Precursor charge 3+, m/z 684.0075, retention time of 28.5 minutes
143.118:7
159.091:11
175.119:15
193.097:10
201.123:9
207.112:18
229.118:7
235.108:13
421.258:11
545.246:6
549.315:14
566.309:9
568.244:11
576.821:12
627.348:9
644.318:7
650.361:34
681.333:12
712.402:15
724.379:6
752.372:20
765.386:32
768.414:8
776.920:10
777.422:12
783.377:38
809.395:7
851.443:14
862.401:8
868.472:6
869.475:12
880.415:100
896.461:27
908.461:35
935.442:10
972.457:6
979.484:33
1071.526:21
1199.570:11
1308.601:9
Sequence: GEPHFIAVGYVDDTQFVR (0.99)
Molecular formula: C94H136N24O28 | Mass error: +2.5 ppm | Bonds covered: 11 of 17 | Precursor neutral mass: 2049.001 Da
Identified fragments: y7 at 880.42 | b9 at 908.46 | y5 at 650.36 | y8 at 979.48 | y6 at 765.39 | b10 at 1071.53 | b7 at 752.37 | y1 at 175.12 | b8 at 851.44 | y4 at 549.32 | b6 at 681.33 | y10 at 1199.57 | y3 at 421.26 | internal-PHFIA at 566.31 | y7-H2O at 862.40 | a7 at 724.38

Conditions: The sample under study is from Homo sapiens. Extracellular vesicles isolated from macrophage culture supernatants, digested and analysed by LC-MS/MS on a Q Exactive. Sample conditions: material: extracellular vesicles from monocyte-derived macrophages. Peptides were fragmented with HCD.